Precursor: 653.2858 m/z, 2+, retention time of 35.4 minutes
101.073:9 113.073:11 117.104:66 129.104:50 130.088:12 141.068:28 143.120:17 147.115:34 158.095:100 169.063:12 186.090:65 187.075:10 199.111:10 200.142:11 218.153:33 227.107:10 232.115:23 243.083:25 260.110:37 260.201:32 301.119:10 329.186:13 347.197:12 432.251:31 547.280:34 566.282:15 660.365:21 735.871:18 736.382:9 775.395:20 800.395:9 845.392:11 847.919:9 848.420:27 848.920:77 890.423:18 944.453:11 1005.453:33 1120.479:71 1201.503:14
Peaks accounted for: y1 147.115 | y2 260.201 | y4 432.251 | y5 547.280 | y6 660.365 | y7 775.395 | y8 890.423 | y9 1005.453 | y10 1120.479 | b2 186.090 | b3 301.119 | y1-H2O 129.104 | y1-NH3 130.088 | b2-NH3 169.063 | a2 158.095 | internal AD 187.075
Top hit: NADDDDIDGDLK
Conf.: 99%
Chemical formula: C51H80N14O26; Error: +15.5 ppm; Bond coverage: 9 of 11; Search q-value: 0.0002; Protein match: Probable DNA-directed RNA polymerase subunit delta (rpoE, A0A1D2LST6); Precursor neutral mass: 1304.557 Da

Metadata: Sample conditions: material: bacterial cells; medium: meat simulation medium; time: exponential growth phase. Protease for the digest: trypsin. Fragmentation was carried out by HCD, with Q Exactive HF-X as the instrument.